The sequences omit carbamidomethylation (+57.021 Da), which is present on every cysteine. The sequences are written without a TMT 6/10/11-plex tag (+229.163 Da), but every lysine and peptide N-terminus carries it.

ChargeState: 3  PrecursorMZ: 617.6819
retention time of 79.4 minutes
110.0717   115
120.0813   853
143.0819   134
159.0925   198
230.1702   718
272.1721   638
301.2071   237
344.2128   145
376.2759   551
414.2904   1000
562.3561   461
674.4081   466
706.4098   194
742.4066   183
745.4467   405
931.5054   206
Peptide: ALPYAADLTGSWK
Estimated probability: 0.99
Runners-up: n/a
Modified residues: only the fixed ones
Formula: C81[13C]8H137N17[15N]2O23
Calculated mass: 1850.0344 Da
Precursor mass error: -5.7 ppm
Intensity explained: 70%
Cleavages seen: 8 of 12
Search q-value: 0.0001
From protein: Apolipoprotein Bb, tandem duplicate 1 isoform X1 (apobb.1, A0A8M2B7H0)
Residues: 1702-1714
Species: Danio rerio
Measured neutral mass: 1850.024 Da
Ions assigned: y1 (376.2759), y2 (562.3561), y4 (706.4098), b1 (301.2071), b2 (414.2904), b4 (674.4081), b5 (745.4467), b7 (931.5054), int. AA (143.0819), imm(W) (159.0925), whole tag (230.1702)

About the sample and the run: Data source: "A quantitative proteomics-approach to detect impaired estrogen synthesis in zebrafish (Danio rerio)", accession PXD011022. In terms of species, the sample is from Danio rerio. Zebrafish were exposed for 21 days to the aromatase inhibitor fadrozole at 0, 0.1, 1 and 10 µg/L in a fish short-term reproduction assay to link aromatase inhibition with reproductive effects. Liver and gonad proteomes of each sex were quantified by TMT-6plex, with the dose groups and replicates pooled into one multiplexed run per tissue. Conditions of this sample: material: liver; time: 21 days exposure. The sample was digested using trypsin. The instrument in this experiment was Q Exactive.